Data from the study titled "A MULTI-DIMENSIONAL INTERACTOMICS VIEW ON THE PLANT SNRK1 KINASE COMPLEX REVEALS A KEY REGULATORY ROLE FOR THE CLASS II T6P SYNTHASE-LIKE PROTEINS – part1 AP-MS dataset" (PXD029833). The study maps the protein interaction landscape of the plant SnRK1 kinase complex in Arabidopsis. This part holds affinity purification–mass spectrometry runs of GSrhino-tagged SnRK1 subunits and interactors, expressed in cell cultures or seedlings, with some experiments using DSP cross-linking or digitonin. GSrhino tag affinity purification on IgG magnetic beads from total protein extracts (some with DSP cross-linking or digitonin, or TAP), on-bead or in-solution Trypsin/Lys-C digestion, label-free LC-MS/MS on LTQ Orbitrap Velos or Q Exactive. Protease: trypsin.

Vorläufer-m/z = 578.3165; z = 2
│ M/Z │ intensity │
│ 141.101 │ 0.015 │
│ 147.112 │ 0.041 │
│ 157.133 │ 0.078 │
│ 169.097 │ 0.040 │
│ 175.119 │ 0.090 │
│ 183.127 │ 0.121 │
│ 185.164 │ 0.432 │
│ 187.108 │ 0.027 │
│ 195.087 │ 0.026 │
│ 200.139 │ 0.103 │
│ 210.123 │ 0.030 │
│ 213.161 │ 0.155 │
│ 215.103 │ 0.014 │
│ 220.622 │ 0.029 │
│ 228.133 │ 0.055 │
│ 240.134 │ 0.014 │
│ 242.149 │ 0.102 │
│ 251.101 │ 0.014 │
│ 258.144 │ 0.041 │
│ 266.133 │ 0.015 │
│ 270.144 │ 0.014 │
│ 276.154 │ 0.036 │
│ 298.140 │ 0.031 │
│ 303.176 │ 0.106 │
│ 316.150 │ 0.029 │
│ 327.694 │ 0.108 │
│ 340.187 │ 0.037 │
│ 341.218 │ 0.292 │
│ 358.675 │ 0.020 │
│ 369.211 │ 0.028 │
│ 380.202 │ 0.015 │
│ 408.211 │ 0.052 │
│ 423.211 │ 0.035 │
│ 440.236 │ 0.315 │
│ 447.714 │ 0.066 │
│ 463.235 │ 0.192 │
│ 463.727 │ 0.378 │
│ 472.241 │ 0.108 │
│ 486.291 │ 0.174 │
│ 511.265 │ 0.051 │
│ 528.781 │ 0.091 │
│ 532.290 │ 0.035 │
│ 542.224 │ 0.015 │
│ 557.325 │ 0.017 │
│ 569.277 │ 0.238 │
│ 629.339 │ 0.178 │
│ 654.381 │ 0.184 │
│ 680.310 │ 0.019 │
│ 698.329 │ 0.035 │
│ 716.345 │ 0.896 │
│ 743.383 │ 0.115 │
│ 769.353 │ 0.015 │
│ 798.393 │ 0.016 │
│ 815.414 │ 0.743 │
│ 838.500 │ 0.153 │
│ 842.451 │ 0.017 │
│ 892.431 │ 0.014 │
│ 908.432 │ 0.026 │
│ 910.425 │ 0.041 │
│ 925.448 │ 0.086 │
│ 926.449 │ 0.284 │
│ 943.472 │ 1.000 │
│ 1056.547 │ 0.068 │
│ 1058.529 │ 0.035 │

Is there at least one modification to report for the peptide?
None to report.

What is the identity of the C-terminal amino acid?
That is arginine (R).

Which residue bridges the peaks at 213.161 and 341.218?
The residue matching the gap of 128.057 is glutamine (Q), residue mass 128.059.

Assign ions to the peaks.
175.12: y(1) +R | 303.18: y(3) +GA | 440.24: y(4) +H | 569.28: y(5) +E | 716.35: y(6) +F | 358.68: y(6)++ | 815.41: y(7) +V | 408.21: y(7)++ | 943.47: y(8) +Q | 472.24: y(8)++ | 1056.55: y(9) +I | 528.78: y(9)++ | 213.16: b(2) +VI | 341.22: b(3) +Q | 423.21: y(4)-NH3 | 698.33: y(6)-H2O | 798.39: y(7)-NH3 | 926.45: y(8)-NH3 | 463.24: y(8)-H2O++ | 463.73: y(8)-NH3++ | 185.16: a(2) | 195.09: internal HG | 200.14: internal QV-CO | 228.13: internal QV | 242.15: internal IQ

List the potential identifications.
1) VIQVFEHGAR (confident)

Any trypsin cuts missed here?
It has none.

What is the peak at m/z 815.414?
m/z 815.414 is labelled y(7), which refers to the last 7 residues (VFEHGAR), charge 1+.